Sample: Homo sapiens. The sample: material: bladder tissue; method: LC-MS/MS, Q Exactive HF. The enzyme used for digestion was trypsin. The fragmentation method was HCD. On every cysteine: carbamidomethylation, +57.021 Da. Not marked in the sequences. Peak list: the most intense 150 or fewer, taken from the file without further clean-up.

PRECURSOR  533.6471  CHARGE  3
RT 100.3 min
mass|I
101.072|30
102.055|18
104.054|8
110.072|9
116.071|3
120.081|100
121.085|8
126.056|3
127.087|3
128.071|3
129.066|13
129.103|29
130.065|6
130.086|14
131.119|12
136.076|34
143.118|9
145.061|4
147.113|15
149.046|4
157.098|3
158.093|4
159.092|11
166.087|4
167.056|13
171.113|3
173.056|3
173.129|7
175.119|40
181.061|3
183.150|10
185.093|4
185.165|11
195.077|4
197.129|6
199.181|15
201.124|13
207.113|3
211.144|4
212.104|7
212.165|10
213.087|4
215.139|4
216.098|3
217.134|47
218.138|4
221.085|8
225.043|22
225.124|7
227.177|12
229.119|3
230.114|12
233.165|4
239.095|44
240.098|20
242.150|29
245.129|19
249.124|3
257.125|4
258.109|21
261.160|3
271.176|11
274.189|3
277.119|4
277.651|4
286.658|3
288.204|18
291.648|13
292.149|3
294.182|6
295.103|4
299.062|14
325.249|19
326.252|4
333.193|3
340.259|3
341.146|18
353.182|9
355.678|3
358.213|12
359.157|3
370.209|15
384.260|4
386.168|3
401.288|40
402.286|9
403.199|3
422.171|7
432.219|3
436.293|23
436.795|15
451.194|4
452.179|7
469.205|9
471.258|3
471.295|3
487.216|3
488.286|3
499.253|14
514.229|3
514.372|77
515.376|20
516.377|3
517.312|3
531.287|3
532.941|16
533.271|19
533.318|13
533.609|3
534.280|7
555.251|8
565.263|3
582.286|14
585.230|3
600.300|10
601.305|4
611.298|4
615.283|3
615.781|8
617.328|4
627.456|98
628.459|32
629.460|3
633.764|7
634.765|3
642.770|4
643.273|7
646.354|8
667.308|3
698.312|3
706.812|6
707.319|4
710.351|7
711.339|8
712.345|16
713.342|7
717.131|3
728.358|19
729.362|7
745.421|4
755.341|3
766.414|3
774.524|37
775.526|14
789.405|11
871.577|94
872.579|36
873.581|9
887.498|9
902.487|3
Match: LQQETQPFLLLLR
Confidence: 0.99
Alternatives: -
Modifications: none
Formula: C74H123N19O20
Calculated monoisotopic mass: 1597.9192 Da
Intensity explained: 61%
From protein: Cullin-9 (CUL9, Q8IWT3)
Protein positions: 988-1000
Organism: Homo sapiens
Residues whose order the peaks leave open: L1-Q2
Annotation: 175.12 (y1) | 288.20 (y2) | 401.29 (y3) | 514.37 (y4) | 627.46 (y5) | 774.52 (y6) | 871.58 (y7) | 436.29 (y7²⁺) | 242.15 (b2) | 370.21 (b3) | 499.25 (b4) | 600.30 (b5) | 728.36 (b6) | 158.09 (y1-NH3) | 271.18 (y2-NH3) | 384.26 (y3-NH3) | 225.12 (b2-NH3) | 353.18 (b3-NH3) | 582.29 (b5-H2O) | 710.35 (b6-H2O) | 711.34 (b6-NH3) | 471.26 (a4) | 199.18 (int LL-CO) | 212.10 (int TQ-H2O) | 217.13 (int PF-CO) | 227.18 (int LL) | 230.11 (int TQ) | 233.17 (int FL-CO) | 240.10 (int QE-H2O) | 245.13 (int PF) | 257.13 (int QQ) | 258.11 (int QE) | 261.16 (int FL) | 340.26 (int LLL) | 341.15 (int QET-H2O) | 358.21 (int PFL) | 359.16 (int QET) | 386.17 (int QQE) | 471.30 (int PFLL) | 487.22 (int QQET) | 101.07 (imm Q) | 102.06 (imm E) | 120.08 (imm F) | 121.09 (imm F M+1) | 218.14 (int PF-CO M+1) | 436.80 (y7²⁺ M+1) | 515.38 (y4 M+1) | 516.38 (y4 M+2) | 601.31 (b5 M+1) | 628.46 (y5 M+1) | 629.46 (y5 M+2) | 729.36 (b6 M+1) | 775.53 (y6 M+1) | 872.58 (y7 M+1) | 873.58 (y7 M+2)